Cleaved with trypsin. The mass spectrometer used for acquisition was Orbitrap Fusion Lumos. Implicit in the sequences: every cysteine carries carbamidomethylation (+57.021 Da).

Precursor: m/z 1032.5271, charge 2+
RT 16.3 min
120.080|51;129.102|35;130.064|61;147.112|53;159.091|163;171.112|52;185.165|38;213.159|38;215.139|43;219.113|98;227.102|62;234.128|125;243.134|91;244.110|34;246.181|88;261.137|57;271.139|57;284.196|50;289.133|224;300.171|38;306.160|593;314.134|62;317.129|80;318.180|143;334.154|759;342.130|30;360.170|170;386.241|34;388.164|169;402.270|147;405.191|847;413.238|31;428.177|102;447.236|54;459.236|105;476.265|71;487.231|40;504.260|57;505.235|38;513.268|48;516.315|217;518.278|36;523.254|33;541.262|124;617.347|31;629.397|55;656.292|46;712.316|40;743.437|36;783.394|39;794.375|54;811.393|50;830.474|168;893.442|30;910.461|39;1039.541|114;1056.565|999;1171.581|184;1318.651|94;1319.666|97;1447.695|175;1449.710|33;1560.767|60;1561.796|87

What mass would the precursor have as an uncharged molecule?
By the relation M = (m/z − 1.00728) × 2, M is 2063.040 Da.

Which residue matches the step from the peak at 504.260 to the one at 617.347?
Observed 113.087, residue mass 113.084, matched to leucine or isoleucine (L/I).

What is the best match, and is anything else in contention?
1. WFAVLEFDPESNINGVVK - secure, 99%

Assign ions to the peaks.
mz,ion
1056.565,y10
405.191,b3
334.154,b2
306.160,a2
516.315,y5
1171.581,y11
1447.695,y13
830.474,y8
159.091,imm. W
402.270,y4
318.180,int(FAV)
541.262,int(PESNI)
1039.541,y10-NH3
428.177,int(PESN)
219.113,int(FA)
1319.666,y12+i
1318.651,y12
243.134,int(LE)
246.181,y2
476.265,a4
227.102,int(PE)
314.134,int(PES)
1560.767,y14
271.139,int(NGV)
504.260,b4
629.397,y6
147.112,y1
171.112,int(AV)
120.080,imm. F
284.196,int(AVL)
215.139,int(LE-CO)
185.165,int(VL-CO)
213.159,int(VL)
743.437,y7
129.102,y1-H2O
617.347,b5
413.238,int(AVLE)
342.130,int(DPE)
893.442,b7

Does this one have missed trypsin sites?
None were missed.

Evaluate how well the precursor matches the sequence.
theoretical_mz=1032.5255; error=+1.6 ppm.